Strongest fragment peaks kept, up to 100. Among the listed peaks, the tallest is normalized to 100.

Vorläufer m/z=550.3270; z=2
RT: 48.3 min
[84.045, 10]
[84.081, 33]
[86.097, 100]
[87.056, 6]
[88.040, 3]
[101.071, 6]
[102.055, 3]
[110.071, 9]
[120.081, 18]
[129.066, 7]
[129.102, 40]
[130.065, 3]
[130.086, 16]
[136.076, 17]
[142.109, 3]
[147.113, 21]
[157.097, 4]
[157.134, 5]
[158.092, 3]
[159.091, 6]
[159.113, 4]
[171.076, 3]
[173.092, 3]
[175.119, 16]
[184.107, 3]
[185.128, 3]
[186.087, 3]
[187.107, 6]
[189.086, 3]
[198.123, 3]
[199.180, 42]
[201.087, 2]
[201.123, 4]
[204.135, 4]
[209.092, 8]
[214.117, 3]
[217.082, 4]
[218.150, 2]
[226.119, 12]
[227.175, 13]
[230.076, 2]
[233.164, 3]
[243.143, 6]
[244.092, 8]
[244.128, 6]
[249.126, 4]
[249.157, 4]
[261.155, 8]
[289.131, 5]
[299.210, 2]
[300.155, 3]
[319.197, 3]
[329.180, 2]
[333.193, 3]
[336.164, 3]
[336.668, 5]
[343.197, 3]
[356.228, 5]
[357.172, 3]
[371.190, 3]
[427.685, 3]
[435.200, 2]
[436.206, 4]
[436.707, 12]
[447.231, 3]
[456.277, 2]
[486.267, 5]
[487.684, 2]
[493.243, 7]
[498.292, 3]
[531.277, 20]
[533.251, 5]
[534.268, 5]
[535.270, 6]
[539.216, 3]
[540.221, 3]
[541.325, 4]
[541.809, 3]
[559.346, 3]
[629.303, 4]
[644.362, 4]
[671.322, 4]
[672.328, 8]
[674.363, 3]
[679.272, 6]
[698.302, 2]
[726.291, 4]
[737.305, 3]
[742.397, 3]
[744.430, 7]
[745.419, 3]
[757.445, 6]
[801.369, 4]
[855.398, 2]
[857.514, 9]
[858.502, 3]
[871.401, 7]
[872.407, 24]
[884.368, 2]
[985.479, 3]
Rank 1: NKIEQLLNK (confidence 90%)
Modified residues: none; Theoretical neutral mass: 1098.6397 Da; Error: -0.2 ppm; Intensity explained: 40%; Bond coverage: 4 of 8; From protein: Chaperone protein HtpG (PBR_1050, D8DST1); Position in protein: 184-192; Taxon: Segatella baroniae; Observed mass: 1098.639 Da; Residues the ladder does not order: N1-K2, E4-L7
Labelled peaks: 84.045 (imm. E-H2O) | 84.081 (imm. K-NH3) | 86.097 (imm. L/I) | 87.056 (a1) | 101.071 (imm. Q) | 102.055 (imm. E) | 129.102 (y1-H2O) | 130.086 (y1-NH3) | 147.113 (y1) | 226.119 (b2-NH3) | 243.143 (b2) | 244.128 (y2-NH3) | 261.155 (y2) | 356.228 (b3) | 371.190 (internal IEQ) | 541.325 (prec-H2O 2+) | 541.809 (prec-NH3 2+) | 744.430 (y6) | 857.514 (y7)

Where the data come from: Sampled organism(s): Segatella baroniae B14. The sample: strain: B14; material: cells; medium: M2-B. Peptides were generated by digestion with trypsin. Tandem mass spectra were obtained on Q Exactive HF by means of HCD fragmentation.